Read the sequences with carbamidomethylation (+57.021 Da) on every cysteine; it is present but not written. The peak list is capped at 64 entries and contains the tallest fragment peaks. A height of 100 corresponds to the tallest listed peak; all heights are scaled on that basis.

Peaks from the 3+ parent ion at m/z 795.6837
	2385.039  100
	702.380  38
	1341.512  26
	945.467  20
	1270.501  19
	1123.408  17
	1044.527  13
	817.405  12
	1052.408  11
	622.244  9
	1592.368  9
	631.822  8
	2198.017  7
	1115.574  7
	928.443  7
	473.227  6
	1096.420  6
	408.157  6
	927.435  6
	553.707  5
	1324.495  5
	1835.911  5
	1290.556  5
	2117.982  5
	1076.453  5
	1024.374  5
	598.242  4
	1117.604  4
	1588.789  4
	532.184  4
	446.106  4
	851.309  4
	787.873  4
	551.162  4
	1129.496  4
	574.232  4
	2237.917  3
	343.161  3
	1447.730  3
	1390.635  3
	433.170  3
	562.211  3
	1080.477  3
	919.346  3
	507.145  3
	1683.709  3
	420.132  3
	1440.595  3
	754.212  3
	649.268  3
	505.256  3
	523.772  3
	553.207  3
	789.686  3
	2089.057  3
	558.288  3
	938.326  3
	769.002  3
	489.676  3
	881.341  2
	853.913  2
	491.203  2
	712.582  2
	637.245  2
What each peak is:
702.380 → y6
817.405 → y7 +D
945.467 → y8 +Q
473.227 → y8^2
1044.527 → y9 +V
1115.574 → y10 +A
558.288 → y10^2
631.822 → y11^2 +F
1447.730 → y14 +GGA
853.913 → y17^2 +GDS
551.162 → b5
851.309 → b8 +KGD
938.326 → b9 +S
1123.408 → b12 +GGA
562.211 → b12^2
1270.501 → b13 +F
1341.512 → b14 +A
1440.595 → b15 +V
927.435 → y8-18
928.443 → y8-17
489.676 → b10-17^2
553.207 → b12-18^2
553.707 → b12-17^2
1324.495 → b14-17
789.686 → prec-18^3
2385.039 → prec
343.161 → VQD internal
ID: GMDSCKGDSGGAFAVQDPNDKTK
Confidence: 0.90
Could also be: -
PTMs: only the fixed ones; Chemical formula: C96H153N29O38S2; Monoisotopic mass: 2384.0373 Da; Precursor error: -3.4 ppm; Matched intensity: 68%; Bond coverage: 10 of 22; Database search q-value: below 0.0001; Source protein: Complement C1s subcomponent (C1S, P09871); Residues: 624-646; Organism: Homo sapiens; Measured neutral mass: 2384.029 Da; Order not shown by the fragments: G1-C5, G7-D8, G10-A12, P18-K23

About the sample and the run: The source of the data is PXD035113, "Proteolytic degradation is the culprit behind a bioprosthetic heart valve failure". In terms of species, the sample is from Homo sapiens. The enzyme used for digestion was trypsin. Acquisition was done on maXis.